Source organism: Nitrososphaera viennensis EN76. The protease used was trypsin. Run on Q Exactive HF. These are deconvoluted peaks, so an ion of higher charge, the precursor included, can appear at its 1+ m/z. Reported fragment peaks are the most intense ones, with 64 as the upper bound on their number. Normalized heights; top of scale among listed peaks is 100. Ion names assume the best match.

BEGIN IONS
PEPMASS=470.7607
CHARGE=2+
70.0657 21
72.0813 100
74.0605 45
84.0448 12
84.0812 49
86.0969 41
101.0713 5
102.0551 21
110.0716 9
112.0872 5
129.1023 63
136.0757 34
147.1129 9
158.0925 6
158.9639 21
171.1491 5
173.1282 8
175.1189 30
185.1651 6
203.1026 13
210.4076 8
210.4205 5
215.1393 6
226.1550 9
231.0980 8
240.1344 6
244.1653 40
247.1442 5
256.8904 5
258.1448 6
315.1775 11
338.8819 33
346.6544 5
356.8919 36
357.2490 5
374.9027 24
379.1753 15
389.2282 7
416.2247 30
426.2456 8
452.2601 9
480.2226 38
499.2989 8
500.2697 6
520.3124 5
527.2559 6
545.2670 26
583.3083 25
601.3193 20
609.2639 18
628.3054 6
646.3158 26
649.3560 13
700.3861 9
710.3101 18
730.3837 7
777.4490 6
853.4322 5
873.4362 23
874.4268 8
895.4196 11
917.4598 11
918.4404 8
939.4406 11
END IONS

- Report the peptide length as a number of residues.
  Residue count: 7.

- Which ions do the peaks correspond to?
  147.11 (y1) | 244.17 (y2) | 357.25 (y3) | 520.31 (y4) | 649.36 (y5) | 777.45 (y6) | 389.23 (y6^2) | 129.10 (y1-H2O) | 226.16 (y2-H2O) | 70.07 (immonium P) | 84.04 (immonium E-H2O) | 84.08 (immonium K-NH3) | 86.10 (immonium L/I) | 102.06 (immonium E) | 136.08 (immonium Y)

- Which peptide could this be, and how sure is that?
  YKEYLPK
Assignment confidence: confident

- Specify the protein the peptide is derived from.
  Carboxypeptidase regulatory-like domain-containing protein (NVIE_014210, A0A060HQ32), residues 19 to 25.

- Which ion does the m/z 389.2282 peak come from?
  m/z 389.2282 represents y6^2, namely the last 6 residues (KEYLPK), charge 2+.

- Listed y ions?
  y1, y2, y3, y4, y5 and y6.